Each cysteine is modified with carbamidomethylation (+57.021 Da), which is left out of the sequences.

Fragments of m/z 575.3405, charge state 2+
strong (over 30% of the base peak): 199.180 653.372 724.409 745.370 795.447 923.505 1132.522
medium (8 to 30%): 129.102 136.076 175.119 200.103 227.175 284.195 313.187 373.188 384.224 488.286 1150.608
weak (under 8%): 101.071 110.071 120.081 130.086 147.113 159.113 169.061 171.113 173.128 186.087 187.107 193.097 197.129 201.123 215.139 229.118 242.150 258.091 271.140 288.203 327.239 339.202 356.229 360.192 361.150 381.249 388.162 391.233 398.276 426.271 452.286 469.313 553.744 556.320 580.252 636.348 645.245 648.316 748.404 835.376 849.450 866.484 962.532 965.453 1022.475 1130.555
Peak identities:
mz,ion
175.119,y1 +R
556.320,y6
653.372,y7 +P
724.409,y8 +A
795.447,y9 +A
866.484,y10 +A
923.505,y11 +G
227.175,b2 +LL
284.195,b3 +G
426.271,b5 +AA
636.348,y7-17
849.450,y10-17
199.180,a2
398.276,a5
171.113,int. LG
200.103,int. GAA
242.150,int. LGA
271.140,int. GAAA
313.187,int. LGAA
Plausible peptides:
1. LLGAAAPPGVGAR (confidence 0.99)
Backbone bonds with an ion: 7 of 12; Precursor neutral mass: 1148.666 Da; Order taken from the database: P8-A12

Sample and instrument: The sample material stems from Nicotiana benthamiana. Digestion enzyme: trypsin. Fragment peaks have been charge-reduced to 1+ wherever their charge could be determined.